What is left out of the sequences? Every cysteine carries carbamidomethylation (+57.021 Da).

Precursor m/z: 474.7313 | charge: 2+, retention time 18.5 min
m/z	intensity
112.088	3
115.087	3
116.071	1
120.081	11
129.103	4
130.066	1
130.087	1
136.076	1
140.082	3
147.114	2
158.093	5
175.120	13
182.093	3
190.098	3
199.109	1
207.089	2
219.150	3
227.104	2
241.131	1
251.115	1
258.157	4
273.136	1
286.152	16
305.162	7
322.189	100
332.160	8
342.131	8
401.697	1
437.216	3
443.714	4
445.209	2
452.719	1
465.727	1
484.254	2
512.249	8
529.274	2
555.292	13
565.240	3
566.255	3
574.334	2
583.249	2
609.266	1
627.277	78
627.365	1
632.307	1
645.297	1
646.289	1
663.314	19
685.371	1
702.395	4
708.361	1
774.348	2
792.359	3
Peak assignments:
- y1 +R, 175.120
- y2 +F, 322.189
- y3 +D, 437.216
- y4 +E, 566.255
- y5 +P, 663.314
- y5(2+), 332.160
- b2 +[+27.9949]-TR, 286.152
- b4 +PE, 512.249
- b5 +D, 627.277
- b6 +F, 774.348
- y1-17, 158.093
- y2-17, 305.162
- y5-18, 645.297
- y5-17, 646.289
- y6-17(2+), 401.697
- b5-18, 609.266
- a2, 258.157
- a4, 484.254
- parent-18(2+), 465.727
- internal PE-28, 199.109
- internal PE, 227.104
- internal PED, 342.131
- Imm-R-17, 112.088
- Imm-F, 120.081
Shortlist:
1. [+27.9949]-TRPEDFR (probable, 85%)
Modifications: formylation on the N-terminus | Chemical formula: C40H61N13O14 | Calculated monoisotopic mass: 947.4461 Da | Bond coverage: 5 of 6

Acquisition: Source species: Homo sapiens. Sample details: strain: HepG2; material: cells; genotype: ectopic expression of FLAG-tagged insulin receptor; extract: anti-FLAG immunoprecipitation of insulin receptor, on-bead trypsin digest. enzyme=trypsin. Instrument used: Orbitrap Fusion Lumos. Fragmentation used: HCD.